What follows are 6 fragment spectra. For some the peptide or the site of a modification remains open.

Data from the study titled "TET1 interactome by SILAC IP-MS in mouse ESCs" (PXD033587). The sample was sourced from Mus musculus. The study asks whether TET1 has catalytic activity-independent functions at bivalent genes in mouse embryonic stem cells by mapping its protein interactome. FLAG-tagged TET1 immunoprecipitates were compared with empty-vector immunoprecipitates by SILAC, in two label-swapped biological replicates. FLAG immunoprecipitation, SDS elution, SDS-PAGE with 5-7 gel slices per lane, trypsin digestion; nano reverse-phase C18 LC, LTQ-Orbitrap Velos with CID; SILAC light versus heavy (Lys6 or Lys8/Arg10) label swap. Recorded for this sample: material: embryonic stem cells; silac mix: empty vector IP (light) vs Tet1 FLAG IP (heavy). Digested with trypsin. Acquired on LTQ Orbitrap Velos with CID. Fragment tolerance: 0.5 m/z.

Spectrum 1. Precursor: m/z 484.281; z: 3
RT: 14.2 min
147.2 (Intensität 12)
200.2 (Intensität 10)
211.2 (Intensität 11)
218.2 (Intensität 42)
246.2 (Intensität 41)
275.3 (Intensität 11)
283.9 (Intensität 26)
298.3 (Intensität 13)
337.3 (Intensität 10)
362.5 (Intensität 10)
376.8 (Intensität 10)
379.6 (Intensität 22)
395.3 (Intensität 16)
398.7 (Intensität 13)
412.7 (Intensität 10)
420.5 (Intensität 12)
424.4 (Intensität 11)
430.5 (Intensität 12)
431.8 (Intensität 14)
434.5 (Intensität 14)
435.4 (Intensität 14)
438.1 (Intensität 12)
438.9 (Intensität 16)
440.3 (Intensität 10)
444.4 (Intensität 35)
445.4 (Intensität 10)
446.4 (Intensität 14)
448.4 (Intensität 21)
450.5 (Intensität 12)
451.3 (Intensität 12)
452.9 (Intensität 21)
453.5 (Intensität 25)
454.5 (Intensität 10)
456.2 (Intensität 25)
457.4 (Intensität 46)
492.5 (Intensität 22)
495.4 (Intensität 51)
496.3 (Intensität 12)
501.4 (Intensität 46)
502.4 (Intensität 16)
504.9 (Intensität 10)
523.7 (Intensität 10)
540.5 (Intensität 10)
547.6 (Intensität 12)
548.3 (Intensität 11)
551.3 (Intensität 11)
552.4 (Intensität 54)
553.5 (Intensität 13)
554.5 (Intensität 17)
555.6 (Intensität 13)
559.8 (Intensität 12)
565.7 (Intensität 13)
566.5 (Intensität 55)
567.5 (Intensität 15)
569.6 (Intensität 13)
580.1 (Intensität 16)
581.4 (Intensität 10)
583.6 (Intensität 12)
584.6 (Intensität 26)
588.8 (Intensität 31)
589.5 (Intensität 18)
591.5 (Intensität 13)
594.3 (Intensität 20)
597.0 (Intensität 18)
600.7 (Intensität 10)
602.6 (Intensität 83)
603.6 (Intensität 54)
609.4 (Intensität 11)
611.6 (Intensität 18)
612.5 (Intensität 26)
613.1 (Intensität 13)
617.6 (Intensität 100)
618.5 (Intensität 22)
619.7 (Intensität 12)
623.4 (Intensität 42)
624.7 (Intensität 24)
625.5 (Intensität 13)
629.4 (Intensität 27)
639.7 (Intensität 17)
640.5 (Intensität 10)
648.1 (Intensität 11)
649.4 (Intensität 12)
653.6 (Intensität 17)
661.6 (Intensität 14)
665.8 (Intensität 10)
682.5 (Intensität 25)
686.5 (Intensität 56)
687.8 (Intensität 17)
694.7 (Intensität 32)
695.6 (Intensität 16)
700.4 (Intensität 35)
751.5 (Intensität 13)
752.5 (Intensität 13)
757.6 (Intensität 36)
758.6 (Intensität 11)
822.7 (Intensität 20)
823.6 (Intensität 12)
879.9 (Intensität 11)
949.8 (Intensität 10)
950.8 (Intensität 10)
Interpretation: ARPVAAQAGKPE[Carbamidomethyl]AK
Conf.: 40%
Could also be: [Carbamidomethyl]-ARPVAAQAGKPEAK (20%); ARPVAAQAGK[Carbamidomethyl]PEAK (5%)
Positional isomers that this scan does not fully resolve.
Precursor neutral mass: 1449.821 Da
Fragment assignments (first sequence):
617.6  b12++
686.5  y6+
566.5  b6+
495.4  b5+
501.4  y4+
218.2  y2+
757.6  y7+
629.4  y5+
283.9  b6++
612.5  y12++ or y5-NH3+
379.6  y7++
822.7  b9+
502.4  y4+ isotope
567.5  b6+ isotope
147.2  y1+
823.6  b9+ isotope
496.3  b5+ isotope
211.2  b2-NH3+
424.4  b4+
758.6  y7+ isotope

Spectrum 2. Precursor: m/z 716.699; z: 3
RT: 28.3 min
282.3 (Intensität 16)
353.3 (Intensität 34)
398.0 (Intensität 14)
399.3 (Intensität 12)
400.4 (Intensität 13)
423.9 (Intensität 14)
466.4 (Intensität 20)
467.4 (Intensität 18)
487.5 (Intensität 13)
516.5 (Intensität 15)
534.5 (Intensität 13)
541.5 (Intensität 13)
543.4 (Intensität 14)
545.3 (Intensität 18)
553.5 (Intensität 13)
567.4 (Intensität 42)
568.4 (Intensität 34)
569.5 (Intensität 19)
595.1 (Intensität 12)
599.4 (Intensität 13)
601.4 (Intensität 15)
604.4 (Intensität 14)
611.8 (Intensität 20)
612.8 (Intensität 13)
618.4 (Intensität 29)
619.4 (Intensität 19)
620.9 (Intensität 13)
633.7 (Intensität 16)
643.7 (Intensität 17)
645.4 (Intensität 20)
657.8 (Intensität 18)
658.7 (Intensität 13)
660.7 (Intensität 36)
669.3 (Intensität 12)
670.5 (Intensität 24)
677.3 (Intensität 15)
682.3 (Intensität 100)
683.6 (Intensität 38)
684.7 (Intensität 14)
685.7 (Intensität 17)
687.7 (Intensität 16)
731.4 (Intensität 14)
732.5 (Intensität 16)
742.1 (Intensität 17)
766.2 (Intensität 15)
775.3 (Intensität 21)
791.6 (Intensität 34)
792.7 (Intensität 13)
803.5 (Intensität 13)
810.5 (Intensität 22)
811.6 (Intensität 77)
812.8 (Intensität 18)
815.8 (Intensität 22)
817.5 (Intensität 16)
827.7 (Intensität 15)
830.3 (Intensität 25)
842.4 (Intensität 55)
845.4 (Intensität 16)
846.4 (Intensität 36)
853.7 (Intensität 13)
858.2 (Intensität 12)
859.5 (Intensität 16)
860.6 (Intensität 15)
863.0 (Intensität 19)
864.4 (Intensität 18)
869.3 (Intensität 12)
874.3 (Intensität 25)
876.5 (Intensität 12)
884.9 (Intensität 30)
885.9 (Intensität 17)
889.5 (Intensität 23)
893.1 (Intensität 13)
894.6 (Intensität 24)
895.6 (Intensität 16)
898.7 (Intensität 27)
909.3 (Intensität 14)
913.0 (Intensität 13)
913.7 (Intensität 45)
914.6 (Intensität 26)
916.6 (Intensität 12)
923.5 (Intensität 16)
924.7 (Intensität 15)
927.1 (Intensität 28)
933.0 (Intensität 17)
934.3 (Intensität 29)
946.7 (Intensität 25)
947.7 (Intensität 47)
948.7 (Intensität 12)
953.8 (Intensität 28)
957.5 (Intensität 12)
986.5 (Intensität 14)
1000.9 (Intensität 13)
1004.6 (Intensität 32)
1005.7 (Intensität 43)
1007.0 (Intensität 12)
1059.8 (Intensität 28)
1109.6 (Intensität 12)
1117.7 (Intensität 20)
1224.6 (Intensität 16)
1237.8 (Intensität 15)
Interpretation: AK[Label:13C(6)15N(2)]GEEQDFPVDLEDTIAPR[Label:13C(6)15N(4)]
Conf.: 99%
Formula: C80[13C]12H144N18[15N]6O34
Calculated monoisotopic mass: 2147.0501 Da
Share of listed intensity explained: 28%
Backbone bonds with an ion: 9 of 18
Precursor neutral mass: 2147.075 Da
Fragment assignments:
682.3  y6+
811.6  y7+
842.4  b15++
913.7  b8+
567.4  y5+
660.7  b12-H2O++
353.3  y3+
791.6  b14++
618.4  y11++
898.7  b16++
914.6  b8+ isotope
466.4  y4+
812.8  y7+ isotope
282.3  y2+
1224.6  b11+
1109.6  b10+
669.3  b12++

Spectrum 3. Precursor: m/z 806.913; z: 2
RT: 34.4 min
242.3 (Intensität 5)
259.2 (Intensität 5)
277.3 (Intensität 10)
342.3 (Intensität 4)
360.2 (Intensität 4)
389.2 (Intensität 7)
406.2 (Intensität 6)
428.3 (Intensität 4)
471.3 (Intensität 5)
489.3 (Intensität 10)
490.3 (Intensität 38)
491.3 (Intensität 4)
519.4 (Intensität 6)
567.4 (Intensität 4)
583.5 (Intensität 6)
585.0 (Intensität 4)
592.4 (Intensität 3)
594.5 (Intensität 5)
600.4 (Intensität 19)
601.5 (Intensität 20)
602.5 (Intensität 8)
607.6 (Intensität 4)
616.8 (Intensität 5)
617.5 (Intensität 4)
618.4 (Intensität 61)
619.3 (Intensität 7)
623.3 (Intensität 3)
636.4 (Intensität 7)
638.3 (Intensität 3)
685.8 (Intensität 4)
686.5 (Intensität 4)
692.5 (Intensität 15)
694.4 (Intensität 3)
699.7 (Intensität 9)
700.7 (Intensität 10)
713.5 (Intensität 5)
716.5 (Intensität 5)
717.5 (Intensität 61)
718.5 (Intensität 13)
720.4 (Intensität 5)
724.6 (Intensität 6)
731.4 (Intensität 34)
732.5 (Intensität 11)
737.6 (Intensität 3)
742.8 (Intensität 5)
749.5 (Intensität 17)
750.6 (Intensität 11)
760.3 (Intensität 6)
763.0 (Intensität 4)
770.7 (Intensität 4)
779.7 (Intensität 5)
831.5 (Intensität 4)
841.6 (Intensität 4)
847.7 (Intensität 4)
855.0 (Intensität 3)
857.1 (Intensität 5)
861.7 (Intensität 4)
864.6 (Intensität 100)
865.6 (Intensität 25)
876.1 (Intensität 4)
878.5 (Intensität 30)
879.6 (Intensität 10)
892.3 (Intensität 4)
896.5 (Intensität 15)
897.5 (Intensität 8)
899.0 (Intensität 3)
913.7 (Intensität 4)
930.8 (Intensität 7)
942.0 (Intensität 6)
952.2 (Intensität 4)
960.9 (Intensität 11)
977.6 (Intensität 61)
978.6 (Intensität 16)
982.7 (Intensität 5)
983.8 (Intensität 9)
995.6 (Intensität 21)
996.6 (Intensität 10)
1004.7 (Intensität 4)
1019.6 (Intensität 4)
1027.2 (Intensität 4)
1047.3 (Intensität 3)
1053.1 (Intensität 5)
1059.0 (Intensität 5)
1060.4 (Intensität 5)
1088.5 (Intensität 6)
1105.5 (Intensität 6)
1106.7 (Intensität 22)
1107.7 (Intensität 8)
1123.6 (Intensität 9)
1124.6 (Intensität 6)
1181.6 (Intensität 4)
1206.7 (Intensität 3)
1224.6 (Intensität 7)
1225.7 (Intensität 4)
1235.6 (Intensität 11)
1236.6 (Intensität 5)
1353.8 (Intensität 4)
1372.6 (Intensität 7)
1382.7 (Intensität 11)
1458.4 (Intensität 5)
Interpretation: ETFEELFVQTFSK[Label:13C(6)15N(2)]
Conf.: 99%
Formula: C69[13C]6H109N13[15N]2O24
Calculated monoisotopic mass: 1611.7912 Da
Share of listed intensity explained: 68%
Backbone bonds with an ion: 10 of 12
Precursor neutral mass: 1611.811 Da
Fragment assignments:
864.6  y7+
977.6  y8+
618.4  y5+
717.5  y6+
490.3  y4+
731.4  b6-H2O+
878.5  b7-H2O+
865.6  y7+ isotope
1106.7  y9+
995.6  b8+
601.5  y5-NH3+
600.4  y5-H2O+
749.5  b6+
978.6  y8+ isotope
896.5  b7+
718.5  y6+ isotope
1382.7  y11+
1235.6  y10+
732.5  b6-H2O+ isotope
489.3  b4-H2O+
879.6  b7-H2O+ isotope
996.6  b8+ isotope
1123.6  b9+
1107.7  y9+ isotope
602.5  y5-NH3+ isotope
897.5  b7+ isotope
1224.6  b10+
389.2  y3+
636.4  b5+
1124.6  b9+ isotope
242.3  y2+
1236.6  y10+ isotope
360.2  b3-H2O+
1225.7  b10+ isotope
1353.8  b11-H2O+
491.3  y4+ isotope
1206.7  b10-H2O+

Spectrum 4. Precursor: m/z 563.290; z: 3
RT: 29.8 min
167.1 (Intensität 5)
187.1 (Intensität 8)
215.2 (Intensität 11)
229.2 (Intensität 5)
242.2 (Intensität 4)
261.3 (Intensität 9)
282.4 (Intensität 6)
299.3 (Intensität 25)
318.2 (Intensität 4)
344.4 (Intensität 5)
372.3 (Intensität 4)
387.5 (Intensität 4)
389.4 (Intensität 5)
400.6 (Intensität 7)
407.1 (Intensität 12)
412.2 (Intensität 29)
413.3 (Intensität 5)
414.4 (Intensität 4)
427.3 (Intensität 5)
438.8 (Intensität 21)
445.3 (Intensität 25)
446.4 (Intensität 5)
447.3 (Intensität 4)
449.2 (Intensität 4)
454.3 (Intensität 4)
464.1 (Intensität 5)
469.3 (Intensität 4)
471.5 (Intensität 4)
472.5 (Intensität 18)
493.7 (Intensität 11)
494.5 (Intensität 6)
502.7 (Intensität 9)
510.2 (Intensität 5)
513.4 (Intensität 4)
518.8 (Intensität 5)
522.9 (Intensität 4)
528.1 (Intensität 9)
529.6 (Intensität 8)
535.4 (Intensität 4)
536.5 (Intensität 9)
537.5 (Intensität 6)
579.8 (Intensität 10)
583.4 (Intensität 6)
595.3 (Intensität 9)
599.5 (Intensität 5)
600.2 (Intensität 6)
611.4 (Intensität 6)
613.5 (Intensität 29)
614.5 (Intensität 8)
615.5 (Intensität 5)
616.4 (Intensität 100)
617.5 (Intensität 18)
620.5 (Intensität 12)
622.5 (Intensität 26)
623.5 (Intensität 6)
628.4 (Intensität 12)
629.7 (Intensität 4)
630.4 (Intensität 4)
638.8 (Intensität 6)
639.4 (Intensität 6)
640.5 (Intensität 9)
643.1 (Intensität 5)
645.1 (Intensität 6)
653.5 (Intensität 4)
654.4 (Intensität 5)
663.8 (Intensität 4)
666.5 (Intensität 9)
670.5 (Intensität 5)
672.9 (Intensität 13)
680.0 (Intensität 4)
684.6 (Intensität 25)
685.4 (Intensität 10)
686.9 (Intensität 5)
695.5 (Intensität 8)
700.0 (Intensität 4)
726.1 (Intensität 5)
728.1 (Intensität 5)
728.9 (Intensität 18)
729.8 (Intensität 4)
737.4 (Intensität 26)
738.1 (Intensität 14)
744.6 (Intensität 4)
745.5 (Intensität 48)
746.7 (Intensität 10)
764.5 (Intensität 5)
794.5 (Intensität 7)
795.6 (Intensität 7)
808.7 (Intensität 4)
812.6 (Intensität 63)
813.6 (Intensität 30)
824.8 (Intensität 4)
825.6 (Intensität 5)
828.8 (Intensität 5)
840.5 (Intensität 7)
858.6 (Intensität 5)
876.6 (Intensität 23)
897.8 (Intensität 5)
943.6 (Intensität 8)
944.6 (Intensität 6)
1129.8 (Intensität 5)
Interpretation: TLETPAAQMEGFLNR[Label:13C(6)15N(4)]
Conf.: 99%
Formula: C66[13C]6H116N16[15N]4O24S
Calculated monoisotopic mass: 1686.8275 Da
Share of listed intensity explained: 62%
Backbone bonds with an ion: 10 of 14
Precursor neutral mass: 1686.848 Da
Fragment assignments:
616.4  y5+
812.6  b8+
745.5  y6+
813.6  b8+ isotope
613.5  b6+
412.2  y3+
622.5  y11++
737.4  y13++
684.6  b7+
299.3  y2+
445.3  b4+
876.6  y7+
438.8  y7++
617.5  y5+ isotope
472.5  b9++
672.9  y12++
407.1  b8++
215.2  b2+
685.4  b7+ isotope
746.7  y6+ isotope
666.5  b7-H2O+
528.1  b10-H2O++
595.3  b6-H2O+
502.7  y8++
695.5  b13++
943.6  b9+
614.5  b6+ isotope
944.6  b9+ isotope
427.3  b4-H2O+
599.5  y5-NH3+
446.4  b4+ isotope
413.3  y3+ isotope
344.4  b3+

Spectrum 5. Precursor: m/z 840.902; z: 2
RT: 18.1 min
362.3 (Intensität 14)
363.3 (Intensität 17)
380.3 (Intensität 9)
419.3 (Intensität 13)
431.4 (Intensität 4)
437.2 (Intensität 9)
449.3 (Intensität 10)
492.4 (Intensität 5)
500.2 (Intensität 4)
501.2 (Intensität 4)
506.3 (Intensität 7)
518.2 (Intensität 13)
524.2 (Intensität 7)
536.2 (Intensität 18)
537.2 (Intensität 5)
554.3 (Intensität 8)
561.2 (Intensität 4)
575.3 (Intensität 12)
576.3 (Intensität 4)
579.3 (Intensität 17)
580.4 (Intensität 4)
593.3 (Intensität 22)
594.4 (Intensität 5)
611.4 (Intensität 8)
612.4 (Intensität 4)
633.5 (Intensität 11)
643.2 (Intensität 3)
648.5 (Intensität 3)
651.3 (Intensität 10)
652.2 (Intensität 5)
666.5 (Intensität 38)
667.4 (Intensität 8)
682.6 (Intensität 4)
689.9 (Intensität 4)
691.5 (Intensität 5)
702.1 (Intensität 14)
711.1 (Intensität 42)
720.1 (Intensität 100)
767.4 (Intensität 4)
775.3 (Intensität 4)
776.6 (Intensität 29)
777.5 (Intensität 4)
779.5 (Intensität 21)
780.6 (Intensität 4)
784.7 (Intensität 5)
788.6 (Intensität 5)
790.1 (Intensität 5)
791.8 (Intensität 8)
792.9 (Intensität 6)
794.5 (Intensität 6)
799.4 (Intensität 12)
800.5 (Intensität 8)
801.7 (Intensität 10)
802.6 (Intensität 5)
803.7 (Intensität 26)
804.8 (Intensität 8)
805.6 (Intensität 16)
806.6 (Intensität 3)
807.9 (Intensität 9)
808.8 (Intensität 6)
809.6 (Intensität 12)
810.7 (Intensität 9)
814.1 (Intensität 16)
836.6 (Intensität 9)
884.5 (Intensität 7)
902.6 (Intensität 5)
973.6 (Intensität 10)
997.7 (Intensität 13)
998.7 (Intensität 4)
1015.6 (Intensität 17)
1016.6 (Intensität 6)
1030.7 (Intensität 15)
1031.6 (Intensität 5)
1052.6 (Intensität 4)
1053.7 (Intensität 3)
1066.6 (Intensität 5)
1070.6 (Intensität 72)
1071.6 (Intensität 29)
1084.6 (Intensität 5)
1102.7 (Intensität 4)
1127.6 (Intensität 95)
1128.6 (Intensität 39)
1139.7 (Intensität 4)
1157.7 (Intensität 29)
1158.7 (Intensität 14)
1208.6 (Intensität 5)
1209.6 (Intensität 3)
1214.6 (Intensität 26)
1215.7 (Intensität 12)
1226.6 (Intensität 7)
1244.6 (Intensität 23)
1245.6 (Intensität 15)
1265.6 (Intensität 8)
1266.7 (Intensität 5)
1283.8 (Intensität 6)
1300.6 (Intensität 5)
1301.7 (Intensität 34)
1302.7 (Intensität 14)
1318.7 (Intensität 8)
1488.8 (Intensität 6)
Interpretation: ELH[Carbamidomethyl]SSPHGLSSESTR
Conf.: 65%
Precursor neutral mass: 1679.789 Da
Fragment assignments:
720.1  y13++
1070.6  y10+
711.1  y13-H2O++
666.5  y6+
1157.7  y11+
776.6  y14++
1071.6  y10+ isotope
1244.6  y12+
593.3  b5-H2O+
779.5  y7+
579.3  y5+ or y11++
363.3  y3+
1015.6  b9+
1245.6  y12+ isotope
1158.7  y11+ isotope
997.7  b9-H2O+
419.3  b3-H2O+
973.6  y9+
836.6  y8+
437.2  b3+
1318.7  b12+
667.4  y6+ isotope
611.4  b5+
884.5  b8-H2O+
1226.6  y12-H2O+
524.2  b4+
506.3  b4-H2O+
1488.8  b14-H2O+
1016.6  b9+ isotope
492.4  y4+
1300.6  b12-H2O+
902.6  b8+
1084.6  b10-H2O+
998.7  b9-H2O+ isotope
612.4  b5+ isotope
780.6  y7+ isotope
1139.7  y11-H2O+
1052.6  y10-H2O+
1102.7  b10+
648.5  y6-H2O+

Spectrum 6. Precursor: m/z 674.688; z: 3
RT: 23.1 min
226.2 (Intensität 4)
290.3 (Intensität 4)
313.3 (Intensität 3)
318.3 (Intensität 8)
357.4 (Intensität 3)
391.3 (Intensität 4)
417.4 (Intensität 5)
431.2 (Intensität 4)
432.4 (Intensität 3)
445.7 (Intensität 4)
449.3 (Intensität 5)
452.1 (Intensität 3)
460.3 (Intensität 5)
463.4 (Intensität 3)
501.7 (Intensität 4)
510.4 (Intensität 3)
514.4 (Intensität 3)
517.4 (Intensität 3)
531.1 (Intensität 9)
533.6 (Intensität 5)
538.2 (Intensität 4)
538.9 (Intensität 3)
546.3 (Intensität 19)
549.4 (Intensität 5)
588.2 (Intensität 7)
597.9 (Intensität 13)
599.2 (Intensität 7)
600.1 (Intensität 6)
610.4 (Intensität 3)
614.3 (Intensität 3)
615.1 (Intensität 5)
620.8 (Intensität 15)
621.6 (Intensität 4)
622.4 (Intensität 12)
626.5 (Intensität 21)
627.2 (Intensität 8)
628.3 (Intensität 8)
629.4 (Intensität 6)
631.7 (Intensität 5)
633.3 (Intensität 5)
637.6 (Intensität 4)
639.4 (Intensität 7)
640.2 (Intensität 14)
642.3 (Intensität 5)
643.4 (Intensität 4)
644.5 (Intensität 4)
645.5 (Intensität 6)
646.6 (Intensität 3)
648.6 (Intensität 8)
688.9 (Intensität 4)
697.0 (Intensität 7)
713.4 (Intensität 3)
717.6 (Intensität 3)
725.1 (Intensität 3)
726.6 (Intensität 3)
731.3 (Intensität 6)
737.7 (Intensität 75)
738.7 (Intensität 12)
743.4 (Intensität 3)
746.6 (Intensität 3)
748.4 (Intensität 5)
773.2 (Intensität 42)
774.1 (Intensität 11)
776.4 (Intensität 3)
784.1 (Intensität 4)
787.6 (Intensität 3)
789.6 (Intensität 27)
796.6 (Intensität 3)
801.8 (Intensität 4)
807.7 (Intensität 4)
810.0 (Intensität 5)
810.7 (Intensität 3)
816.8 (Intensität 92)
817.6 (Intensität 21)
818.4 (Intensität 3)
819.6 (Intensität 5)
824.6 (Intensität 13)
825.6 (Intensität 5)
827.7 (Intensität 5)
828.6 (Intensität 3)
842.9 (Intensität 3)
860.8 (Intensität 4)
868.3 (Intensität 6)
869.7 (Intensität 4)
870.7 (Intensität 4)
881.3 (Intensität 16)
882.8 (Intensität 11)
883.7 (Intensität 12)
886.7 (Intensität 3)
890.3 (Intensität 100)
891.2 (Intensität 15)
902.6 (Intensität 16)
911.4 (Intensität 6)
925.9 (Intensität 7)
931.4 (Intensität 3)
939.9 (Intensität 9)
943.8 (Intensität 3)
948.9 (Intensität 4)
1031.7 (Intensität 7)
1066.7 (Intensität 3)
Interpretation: GSVFSAPSASGTPNK[Label:13C(6)15N(2)]ETAGLK[Label:13C(6)15N(2)]
Conf.: 99%
Formula: C74[13C]12H140N20[15N]4O31
Calculated monoisotopic mass: 2021.0400 Da
Share of listed intensity explained: 39%
Backbone bonds with an ion: 6 of 20
Precursor neutral mass: 2021.042 Da
Fragment assignments:
890.3  y18++
816.8  y17++
737.7  y15++
773.2  y16++
626.5  y6+
939.9  y19++
628.3  b7-H2O+
549.4  b6+
391.3  b4+